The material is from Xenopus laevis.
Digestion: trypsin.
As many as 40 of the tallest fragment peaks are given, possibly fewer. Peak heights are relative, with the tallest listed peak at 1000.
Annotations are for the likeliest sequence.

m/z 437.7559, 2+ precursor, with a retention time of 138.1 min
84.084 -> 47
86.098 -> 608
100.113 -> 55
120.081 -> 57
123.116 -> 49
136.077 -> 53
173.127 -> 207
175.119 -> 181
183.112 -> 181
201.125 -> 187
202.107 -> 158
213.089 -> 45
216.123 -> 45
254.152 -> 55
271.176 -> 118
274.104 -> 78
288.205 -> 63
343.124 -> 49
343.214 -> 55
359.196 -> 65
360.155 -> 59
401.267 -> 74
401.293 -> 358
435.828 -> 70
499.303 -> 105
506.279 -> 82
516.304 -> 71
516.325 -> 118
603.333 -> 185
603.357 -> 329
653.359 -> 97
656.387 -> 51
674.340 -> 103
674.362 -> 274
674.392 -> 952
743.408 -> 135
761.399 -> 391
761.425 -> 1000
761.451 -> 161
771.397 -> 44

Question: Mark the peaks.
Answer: 175.12 (y1 +R); 288.21 (y2 +L); 401.29 (y3 +I); 516.33 (y4 +D); 603.36 (y5 +S); 674.39 (y6 +A); 761.43 (y7 +S); 201.13 (b2 +LS); 359.20 (b4 +AS); 271.18 (y2-NH3); 499.30 (y4-NH3); 656.39 (y6-H2O); 743.41 (y7-H2O); 183.11 (b2-H2O); 254.15 (b3-H2O); 173.13 (a2); 274.10 (int(ASD)); 86.10 (immonium L/I)

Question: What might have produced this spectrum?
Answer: LSASDILR, 0.99

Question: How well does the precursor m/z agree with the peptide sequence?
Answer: Referenced to the computed m/z of 437.7533, the error is +6.0 ppm.